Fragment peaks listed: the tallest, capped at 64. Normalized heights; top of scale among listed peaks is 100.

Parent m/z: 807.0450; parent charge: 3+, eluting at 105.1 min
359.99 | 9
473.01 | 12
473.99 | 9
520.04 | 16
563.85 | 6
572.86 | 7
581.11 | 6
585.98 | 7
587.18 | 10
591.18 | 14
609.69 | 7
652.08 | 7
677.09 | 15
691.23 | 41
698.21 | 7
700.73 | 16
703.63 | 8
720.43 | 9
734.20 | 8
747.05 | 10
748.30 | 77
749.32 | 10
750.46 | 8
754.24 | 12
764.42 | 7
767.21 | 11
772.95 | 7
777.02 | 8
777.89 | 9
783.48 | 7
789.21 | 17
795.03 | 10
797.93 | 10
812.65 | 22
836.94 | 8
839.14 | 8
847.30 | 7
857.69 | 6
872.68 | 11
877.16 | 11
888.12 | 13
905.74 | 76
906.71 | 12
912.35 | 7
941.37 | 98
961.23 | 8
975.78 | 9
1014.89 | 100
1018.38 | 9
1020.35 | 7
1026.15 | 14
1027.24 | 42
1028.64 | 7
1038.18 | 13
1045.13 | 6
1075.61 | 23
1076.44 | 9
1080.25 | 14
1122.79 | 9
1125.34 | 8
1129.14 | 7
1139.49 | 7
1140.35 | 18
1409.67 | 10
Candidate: TGTMFAWQDYGVRPDIMTMAK 0.90
Theoretical neutral mass: 2418.1170 Da
Error: -1.6 ppm
Intensity explained: 38%
Bonds covered: 5 of 20
Residues the ladder does not order: T1-M4, W7-D9, G11-K21
Identified fragments: b6-H2O at 591.18; y11^2 at 609.69; y12^2 at 691.23; y15^2 at 905.74; y16^2 at 941.37; y17^2 at 1014.89; b9-H2O at 1020.35; b18-H2O^2 at 1027.24

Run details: The digest was prepared with trypsin. Which instrument and fragmentation? Orbitrap Fusion Lumos and CID. Expect fragment mass errors of up to 0.5 m/z.